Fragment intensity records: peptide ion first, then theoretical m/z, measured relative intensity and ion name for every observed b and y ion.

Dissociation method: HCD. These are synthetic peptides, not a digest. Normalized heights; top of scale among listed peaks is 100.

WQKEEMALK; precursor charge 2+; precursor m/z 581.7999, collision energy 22
147.113: 19 "y1", 260.197: 7 "y2", 315.145: 53 "b2", 331.234: 6 "y3", 424.731: 7 "y7++",
443.240: 4 "b3", 452.205: 3 "b7++", 462.274: 9 "y4", 488.760: 13 "y8++", 508.747: 5 "b8++",
572.283: 14 "b4", 591.317: 7 "y5", 701.325: 5 "b5", 720.360: 30 "y6", 832.366: 2 "b6",
848.455: 100 "y7", 903.403: 8 "b7", 976.513: 9 "y8", 1016.487: 17 "b8"

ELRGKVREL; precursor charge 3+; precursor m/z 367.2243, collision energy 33
132.102: 18 "y1", 243.134: 12 "b2", 322.708: 2 "y5++", 351.219: 3 "y6++", 399.235: 6 "b3",
417.246: 71 "y3", 420.264: 21 "b7++", 429.269: 68 "y7++", 456.257: 11 "b4", 484.785: 57 "b8++",
485.811: 56 "y8++", 516.314: 100 "y4", 584.352: 6 "b5", 644.409: 6 "y5", 683.420: 3 "b6",
701.430: 10 "y6"

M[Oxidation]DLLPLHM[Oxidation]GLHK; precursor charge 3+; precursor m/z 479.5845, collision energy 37
147.113: 91 "y1", 263.070: 90 "b2", 369.689: 57 "y6++", 376.154: 84 "b3", 426.231: 22 "y7++",
454.277: 52 "y4", 474.758: 100 "y8++", 489.238: 8 "b4", 531.300: 12 "y9++", 601.313: 60 "y5",
738.372: 83 "y6", 851.456: 25 "y7", 948.508: 31 "y8"

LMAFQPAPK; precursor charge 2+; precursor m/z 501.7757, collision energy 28
147.113: 3 "y1", 244.166: 12 "y2", 245.132: 26 "b2", 315.203: 1 "y3", 316.169: 6 "b3",
344.195: 1 "y6++", 379.713: 1 "y7++", 412.255: 25 "y4", 445.234: 3 "y8++", 463.237: 1 "b4",
540.314: 4 "y5", 591.296: 1 "b5", 687.382: 20 "y6", 758.420: 100 "y7", 889.460: 21 "y8"

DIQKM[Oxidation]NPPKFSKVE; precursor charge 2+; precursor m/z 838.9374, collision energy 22
229.118: 2 "b2", 357.177: 5 "b3", 375.224: 5 "y3", 462.256: 9 "y4", 485.272: 5 "b4",
609.324: 9 "y5", 632.307: 3 "b5", 660.853: 8 "y11++", 715.877: 55 "b12++", 724.882: 14 "y12++",
746.350: 17 "b6", 765.411: 100 "b13++", 781.424: 17 "y13++", 834.472: 5 "y7", 843.403: 4 "b7",
931.525: 26 "y8", 1045.568: 7 "y9", 1068.551: 6 "b9", 1192.603: 7 "y10", 1215.619: 2 "b10",
1302.651: 2 "b11", 1320.698: 3 "y11"

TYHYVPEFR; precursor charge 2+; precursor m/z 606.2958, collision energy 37
175.119: 22 "y1", 265.118: 2 "b2", 274.645: 1 "y4++", 283.124: 1 "b4++", 322.187: 74 "y2",
381.184: 1 "b6++", 402.177: 54 "b3", 451.230: 2 "y3", 474.240: 29 "y7++", 519.240: 1 "b8++",
548.283: 70 "y4", 555.772: 1 "y8++", 565.241: 8 "b4", 647.351: 63 "y5", 664.309: 2 "b5",
810.414: 100 "y6", 890.404: 1 "b7", 947.473: 23 "y7", 1110.537: 1 "y8"

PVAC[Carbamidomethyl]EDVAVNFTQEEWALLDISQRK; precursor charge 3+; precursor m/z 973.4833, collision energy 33
147.113: 43 "y1", 197.128: 95 "b2", 268.166: 58 "b3", 428.196: 23 "b4", 518.305: 43 "y4",
631.389: 100 "y5", 672.266: 56 "b6", 746.416: 71 "y6", 771.334: 47 "b7", 842.371: 60 "b8",
859.500: 94 "y7", 941.440: 60 "b9", 972.584: 73 "y8", 1043.621: 100 "y9", 1229.700: 51 "y10",
1358.743: 52 "y11", 1361.661: 27 "y23++"

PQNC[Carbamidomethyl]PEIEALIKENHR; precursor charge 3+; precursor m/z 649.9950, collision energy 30
175.119: 23 "y1", 226.119: 55 "b2", 312.178: 7 "y2", 340.162: 13 "b3", 342.183: 13 "y5++",
398.725: 12 "y6++", 426.221: 13 "y3", 455.267: 8 "y7++", 490.785: 17 "y8++", 500.192: 17 "b4",
555.263: 42 "y4", 611.849: 9 "y10++", 683.358: 61 "y5", 724.896: 93 "y12++", 726.288: 18 "b6",
796.442: 41 "y6", 804.912: 33 "y13++", 839.372: 9 "b7", 861.933: 100 "y14++", 887.433: 10 "b15++",
909.526: 19 "y7", 925.963: 17 "y15++", 968.414: 12 "b8", 980.564: 16 "y8", 1039.451: 16 "b9",
1109.606: 18 "y9", 1152.535: 12 "b10", 1448.786: 9 "y12"

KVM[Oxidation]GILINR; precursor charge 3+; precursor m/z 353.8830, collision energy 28
175.119: 18 "y1", 188.107: 4 "b3++", 201.627: 3 "y3++", 216.617: 1 "b4++", 228.171: 2 "b2",
258.169: 4 "y4++", 289.162: 49 "y2", 375.206: 6 "b3", 402.246: 100 "y3", 432.228: 23 "b4",
443.265: 1 "b8++", 515.330: 63 "y4", 545.312: 34 "b5", 628.414: 1 "y5", 658.396: 7 "b6",
685.436: 1 "y6"

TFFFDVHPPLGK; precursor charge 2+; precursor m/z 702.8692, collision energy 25
147.113: 4 "y1", 204.134: 10 "y2", 249.123: 60 "b2", 317.218: 2 "y3", 374.229: 1 "y7++",
396.192: 29 "b3", 414.271: 8 "y4", 431.743: 2 "y8++", 505.277: 11 "y9++", 511.324: 100 "y5",
543.260: 3 "b4", 578.811: 96 "y10++", 648.383: 27 "y6", 652.345: 15 "y11++", 658.287: 11 "b5",
747.451: 20 "y7", 757.356: 8 "b6", 862.478: 32 "y8", 894.414: 44 "b7", 991.467: 2 "b8",
1009.547: 55 "y9", 1156.615: 73 "y10", 1201.604: 9 "b10", 1258.625: 4 "b11", 1303.683: 2 "y11"

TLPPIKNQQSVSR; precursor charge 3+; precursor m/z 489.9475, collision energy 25
175.119: 1 "y1", 215.139: 10 "b2", 262.151: 1 "y2", 312.192: 1 "b3", 361.219: 1 "y3",
448.251: 2 "y4", 473.757: 2 "y8++", 530.299: 2 "y9++", 576.310: 1 "y5", 578.825: 23 "y10++",
627.352: 100 "y11++", 704.369: 1 "y6", 818.411: 1 "y7", 946.506: 1 "y8", 1059.591: 1 "y9"